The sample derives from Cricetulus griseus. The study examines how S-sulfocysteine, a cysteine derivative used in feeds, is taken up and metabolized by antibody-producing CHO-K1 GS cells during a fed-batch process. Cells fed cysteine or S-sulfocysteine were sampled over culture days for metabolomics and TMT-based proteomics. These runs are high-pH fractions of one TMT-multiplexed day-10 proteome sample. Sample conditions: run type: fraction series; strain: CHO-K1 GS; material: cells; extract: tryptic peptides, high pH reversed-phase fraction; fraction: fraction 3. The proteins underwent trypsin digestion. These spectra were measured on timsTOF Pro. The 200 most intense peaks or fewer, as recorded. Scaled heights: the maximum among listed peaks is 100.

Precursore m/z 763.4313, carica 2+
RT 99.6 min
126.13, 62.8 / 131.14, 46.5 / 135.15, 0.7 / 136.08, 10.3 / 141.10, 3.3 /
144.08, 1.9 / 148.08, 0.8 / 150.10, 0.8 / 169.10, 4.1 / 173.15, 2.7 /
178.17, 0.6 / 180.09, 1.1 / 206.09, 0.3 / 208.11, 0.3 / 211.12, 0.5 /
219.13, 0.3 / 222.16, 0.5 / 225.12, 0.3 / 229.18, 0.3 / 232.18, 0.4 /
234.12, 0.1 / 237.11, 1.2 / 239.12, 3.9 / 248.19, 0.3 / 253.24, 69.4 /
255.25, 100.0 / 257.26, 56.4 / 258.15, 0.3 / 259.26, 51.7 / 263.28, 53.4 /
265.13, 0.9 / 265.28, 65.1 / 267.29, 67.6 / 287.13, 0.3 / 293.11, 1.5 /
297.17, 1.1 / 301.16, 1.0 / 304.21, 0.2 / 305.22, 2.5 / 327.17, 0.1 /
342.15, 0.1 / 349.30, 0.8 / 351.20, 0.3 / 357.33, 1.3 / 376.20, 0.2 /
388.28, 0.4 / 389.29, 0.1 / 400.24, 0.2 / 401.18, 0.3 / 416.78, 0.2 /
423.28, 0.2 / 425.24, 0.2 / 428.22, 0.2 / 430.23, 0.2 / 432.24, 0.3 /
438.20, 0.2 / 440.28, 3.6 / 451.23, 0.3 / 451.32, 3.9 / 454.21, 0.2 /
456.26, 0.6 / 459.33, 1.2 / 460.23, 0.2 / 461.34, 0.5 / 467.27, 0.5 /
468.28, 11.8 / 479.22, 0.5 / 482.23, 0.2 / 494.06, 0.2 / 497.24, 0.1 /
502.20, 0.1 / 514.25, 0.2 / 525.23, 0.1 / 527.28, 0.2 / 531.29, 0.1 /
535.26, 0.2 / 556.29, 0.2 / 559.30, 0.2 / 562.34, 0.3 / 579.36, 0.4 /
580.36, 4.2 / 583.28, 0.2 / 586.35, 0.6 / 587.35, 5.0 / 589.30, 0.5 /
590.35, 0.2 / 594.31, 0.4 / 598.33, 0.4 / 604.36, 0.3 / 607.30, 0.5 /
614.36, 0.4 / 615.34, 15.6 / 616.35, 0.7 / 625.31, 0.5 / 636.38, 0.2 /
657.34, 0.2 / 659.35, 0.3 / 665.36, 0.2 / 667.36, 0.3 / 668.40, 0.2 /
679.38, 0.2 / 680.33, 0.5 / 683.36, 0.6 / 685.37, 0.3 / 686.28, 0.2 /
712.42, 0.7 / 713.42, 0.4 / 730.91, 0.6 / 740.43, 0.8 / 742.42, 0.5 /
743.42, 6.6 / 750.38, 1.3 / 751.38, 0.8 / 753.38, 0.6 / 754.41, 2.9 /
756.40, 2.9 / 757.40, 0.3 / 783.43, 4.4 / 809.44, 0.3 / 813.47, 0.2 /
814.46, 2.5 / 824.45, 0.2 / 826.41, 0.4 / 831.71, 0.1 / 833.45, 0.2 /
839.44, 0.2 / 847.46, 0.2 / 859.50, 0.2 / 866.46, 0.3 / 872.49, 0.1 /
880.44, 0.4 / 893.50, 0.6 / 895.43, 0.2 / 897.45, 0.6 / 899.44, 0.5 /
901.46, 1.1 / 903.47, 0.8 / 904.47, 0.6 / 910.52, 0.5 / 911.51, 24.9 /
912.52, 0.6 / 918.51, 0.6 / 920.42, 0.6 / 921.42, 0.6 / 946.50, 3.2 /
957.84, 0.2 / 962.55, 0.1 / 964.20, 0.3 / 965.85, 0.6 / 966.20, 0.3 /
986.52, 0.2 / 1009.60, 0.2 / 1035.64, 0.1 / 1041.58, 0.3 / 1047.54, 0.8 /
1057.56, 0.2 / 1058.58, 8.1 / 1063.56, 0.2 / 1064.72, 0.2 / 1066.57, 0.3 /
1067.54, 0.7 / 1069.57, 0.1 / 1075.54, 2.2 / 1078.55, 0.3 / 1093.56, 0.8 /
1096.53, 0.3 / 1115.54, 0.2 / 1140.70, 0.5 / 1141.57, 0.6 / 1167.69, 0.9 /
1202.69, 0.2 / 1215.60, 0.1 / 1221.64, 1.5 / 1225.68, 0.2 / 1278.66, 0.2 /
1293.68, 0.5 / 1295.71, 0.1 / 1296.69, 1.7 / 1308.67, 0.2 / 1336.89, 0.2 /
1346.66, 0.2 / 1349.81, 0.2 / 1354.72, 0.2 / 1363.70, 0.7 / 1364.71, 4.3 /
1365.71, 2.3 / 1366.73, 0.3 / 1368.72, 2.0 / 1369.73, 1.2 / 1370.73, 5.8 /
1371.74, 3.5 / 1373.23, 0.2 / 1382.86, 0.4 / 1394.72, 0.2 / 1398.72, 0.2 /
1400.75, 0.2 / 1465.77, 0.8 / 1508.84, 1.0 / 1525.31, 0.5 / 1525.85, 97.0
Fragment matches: 451.32 y1+ +K[+304.2071] | 580.36 y2+ +E | 743.42 y3+ +Y | 814.46 y4+ +A | 911.51 y5+ +P | 456.26 y5++ | 1058.58 y6+ +F | 468.28 b1+ +[+304.2071]-Y | 615.34 b2+ +F | 783.43 b4+ +PA | 946.50 b5+ +Y | 1075.54 b6+ +E | 893.50 y5-H2O+ | 440.28 a1+ | 587.35 a2+ | 1047.54 a6+ | 1525.85 precursor+ | 136.08 immonium Y | 305.22 cleaved tag | 126.13 reporter ion | 131.14 reporter ion | 135.15 reporter ion | 616.35 b2+ 13C | 912.52 y5+ 13C
Assignment: [+304.2071]-YFPAYEK[+304.2071] - 0.99
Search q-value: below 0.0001